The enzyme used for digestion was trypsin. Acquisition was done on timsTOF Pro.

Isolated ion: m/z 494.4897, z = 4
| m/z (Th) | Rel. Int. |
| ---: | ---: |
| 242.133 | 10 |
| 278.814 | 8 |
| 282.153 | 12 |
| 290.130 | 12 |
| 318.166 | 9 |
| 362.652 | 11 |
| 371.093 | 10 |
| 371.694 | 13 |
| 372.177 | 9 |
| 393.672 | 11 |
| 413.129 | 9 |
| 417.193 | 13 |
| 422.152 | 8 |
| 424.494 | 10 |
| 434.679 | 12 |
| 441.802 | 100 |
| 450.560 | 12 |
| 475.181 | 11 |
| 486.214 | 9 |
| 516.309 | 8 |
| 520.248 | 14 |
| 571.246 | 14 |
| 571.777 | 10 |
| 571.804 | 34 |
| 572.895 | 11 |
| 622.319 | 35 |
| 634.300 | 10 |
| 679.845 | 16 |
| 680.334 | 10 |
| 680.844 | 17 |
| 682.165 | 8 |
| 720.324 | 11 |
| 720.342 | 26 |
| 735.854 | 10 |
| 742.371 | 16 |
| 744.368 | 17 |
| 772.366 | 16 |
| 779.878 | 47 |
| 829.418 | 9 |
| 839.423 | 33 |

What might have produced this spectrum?
WMVAEDTFRPPWFHR [very strong, 99%]

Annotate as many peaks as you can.
a(2)+ at 290.130; y(5)++ at 371.694; b(3)+ at 417.193; y(12)+++ at 520.248; y(8)++ at 571.804; y(9)++ at 622.319; y(10)++ at 679.845; y(11)-NH3++ at 735.854; y(5)+ at 742.371; y(11)++ at 744.368; y(12)++ at 779.878; y(13)++ at 829.418; y(6)+ at 839.423

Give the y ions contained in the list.
y5, y6, y8, y9, y10, y11, y12 and y13.